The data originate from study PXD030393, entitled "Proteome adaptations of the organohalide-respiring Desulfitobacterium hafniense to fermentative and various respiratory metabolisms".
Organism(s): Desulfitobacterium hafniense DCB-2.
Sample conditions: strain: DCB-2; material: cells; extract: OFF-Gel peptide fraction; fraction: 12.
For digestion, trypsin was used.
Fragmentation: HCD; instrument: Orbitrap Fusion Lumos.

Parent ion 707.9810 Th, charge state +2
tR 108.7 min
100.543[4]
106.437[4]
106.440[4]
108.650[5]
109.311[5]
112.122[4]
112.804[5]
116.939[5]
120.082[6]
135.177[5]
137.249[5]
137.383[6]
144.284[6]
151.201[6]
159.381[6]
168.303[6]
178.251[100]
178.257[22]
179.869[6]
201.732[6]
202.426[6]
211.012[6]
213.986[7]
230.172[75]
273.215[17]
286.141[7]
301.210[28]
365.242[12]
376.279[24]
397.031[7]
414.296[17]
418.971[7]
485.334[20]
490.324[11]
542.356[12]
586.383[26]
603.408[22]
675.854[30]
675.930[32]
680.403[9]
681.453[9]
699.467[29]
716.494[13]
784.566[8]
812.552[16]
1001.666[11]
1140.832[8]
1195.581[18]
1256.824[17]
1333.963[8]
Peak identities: 376.279 (y1+ +K(+229.16)) | 490.324 (y2+ +N) | 603.408 (y3+ +L) | 716.494 (y4+ +I) | 1001.666 (y7+ +ATL) | 301.210 (b1+ +(+229.16)-A) | 414.296 (b2+ +L) | 485.334 (b3+ +A) | 586.383 (b4+ +T) | 699.467 (b5+ +L) | 812.552 (b6+ +I) | 681.453 (b5-H2O+) | 273.215 (a1+) | 230.172 (tag ion)
Possible identities:
1. (+229.16)-ALATLILNK(+229.16) - 99%
Calculated mass: 1413.9325 Da; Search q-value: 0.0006; From protein: Chaperonin GroEL (groEL, B8FNT7); Species: Desulfitobacterium hafniense; Termini: one end was not made by the enzyme; Order taken from the database: none